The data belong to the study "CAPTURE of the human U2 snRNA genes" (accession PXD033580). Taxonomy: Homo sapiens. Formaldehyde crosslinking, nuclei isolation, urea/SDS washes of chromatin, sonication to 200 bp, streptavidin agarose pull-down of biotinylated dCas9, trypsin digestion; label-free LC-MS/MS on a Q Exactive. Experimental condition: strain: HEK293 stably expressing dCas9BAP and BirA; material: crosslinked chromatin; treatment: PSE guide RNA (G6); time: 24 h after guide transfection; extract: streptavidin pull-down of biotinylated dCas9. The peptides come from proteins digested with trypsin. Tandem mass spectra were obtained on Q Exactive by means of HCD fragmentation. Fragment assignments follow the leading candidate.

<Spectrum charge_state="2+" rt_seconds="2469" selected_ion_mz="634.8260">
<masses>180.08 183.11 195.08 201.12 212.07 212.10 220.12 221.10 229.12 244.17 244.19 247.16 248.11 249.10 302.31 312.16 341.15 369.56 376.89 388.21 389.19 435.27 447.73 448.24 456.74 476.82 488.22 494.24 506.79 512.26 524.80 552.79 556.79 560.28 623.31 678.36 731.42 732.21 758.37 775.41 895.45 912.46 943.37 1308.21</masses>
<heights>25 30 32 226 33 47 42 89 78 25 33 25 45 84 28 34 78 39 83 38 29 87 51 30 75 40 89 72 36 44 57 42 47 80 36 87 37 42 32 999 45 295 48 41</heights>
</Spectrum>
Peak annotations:
435.27: y3 +FIR
678.36: y5 +NE
775.41: y6 +P
388.21: y6²⁺
912.46: y7 +H
456.74: y7²⁺
229.12: b2 +DL
494.24: b4 +QH
895.45: y7-NH3
447.73: y7-H2O²⁺
201.12: a2
212.10: internal PN
341.15: internal PNE
488.22: internal PNEF
Ranked matches:
1. DLQHPNEFIR (prob. 99%)
PTMs: none; Formula: C56H85N17O17; Calculated monoisotopic mass: 1267.6309 Da; Intensity explained: 64%; Source protein: Coatomer subunit beta (COPB1, P53618); Protein positions: 108-117; Taxon: Homo sapiens